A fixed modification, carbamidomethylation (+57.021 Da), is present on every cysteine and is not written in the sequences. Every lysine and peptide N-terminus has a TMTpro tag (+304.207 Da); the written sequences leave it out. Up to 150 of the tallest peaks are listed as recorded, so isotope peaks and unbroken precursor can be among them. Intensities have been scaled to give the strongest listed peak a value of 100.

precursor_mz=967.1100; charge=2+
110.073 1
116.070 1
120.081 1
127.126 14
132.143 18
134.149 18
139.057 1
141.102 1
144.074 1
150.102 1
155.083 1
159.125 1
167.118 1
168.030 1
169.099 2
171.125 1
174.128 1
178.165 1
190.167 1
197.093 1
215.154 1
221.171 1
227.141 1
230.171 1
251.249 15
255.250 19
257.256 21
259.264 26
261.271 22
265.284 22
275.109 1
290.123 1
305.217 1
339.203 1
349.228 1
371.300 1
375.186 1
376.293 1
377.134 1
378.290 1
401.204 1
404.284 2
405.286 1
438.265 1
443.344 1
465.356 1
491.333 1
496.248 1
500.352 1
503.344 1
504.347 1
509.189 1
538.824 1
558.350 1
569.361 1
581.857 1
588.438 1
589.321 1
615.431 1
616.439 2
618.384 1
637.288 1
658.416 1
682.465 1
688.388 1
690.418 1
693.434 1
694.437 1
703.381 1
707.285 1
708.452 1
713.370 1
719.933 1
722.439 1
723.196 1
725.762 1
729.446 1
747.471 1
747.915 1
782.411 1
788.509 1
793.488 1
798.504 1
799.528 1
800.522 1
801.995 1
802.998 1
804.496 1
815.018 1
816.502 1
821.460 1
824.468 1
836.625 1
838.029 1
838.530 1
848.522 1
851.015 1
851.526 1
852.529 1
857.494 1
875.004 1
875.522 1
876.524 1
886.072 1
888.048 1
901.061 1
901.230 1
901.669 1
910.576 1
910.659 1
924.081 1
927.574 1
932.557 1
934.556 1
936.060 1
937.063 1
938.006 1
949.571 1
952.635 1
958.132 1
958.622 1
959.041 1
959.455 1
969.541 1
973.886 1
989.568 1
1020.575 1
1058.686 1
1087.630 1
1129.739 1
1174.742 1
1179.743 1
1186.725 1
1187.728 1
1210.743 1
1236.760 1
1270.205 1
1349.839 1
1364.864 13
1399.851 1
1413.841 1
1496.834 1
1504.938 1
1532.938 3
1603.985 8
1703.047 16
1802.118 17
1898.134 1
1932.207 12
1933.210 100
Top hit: VVIMGAGKPAAVVL [almost certain, 99%]
PTMs: only the fixed ones | Calculated mass: 1932.2091 Da | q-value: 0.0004 | Precursor neutral mass: 1932.205 Da
Assigned peaks: precursor 1933.21 | reporter ion 134.15 | reporter ion 132.14 | b13 1802.12 | b12 1703.05 | reporter ion 127.13 | b8 1364.86 | b11 1603.99 | b10 1532.94 | b3 616.44 | b1 404.28 | b4 747.47 | b2 503.34 | y6 569.36 | y8 1058.69 | b5 804.50 | GAGK internal 618.38 | PAAV internal 339.20 | b6 875.52 | b7 932.56 | b1 M+1 405.29 | a1 376.29 | y9 1129.74 | a3 588.44 | y10 1186.73 | b9-H2O++ 722.44 | y12-NH3 1413.84 | b11-H2O++ 793.49 | y10 M+1 1187.73 | b6 M+1 876.52 | AGKP internal 658.42

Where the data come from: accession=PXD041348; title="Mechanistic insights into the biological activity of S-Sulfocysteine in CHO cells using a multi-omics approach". The sample originates from Cricetulus griseus. Experimental condition: run type: fraction series; strain: CHO-K1 GS; material: cells; extract: tryptic peptides, high pH reversed-phase fraction; fraction: fraction 4. Digested with trypsin. Acquired on timsTOF Pro.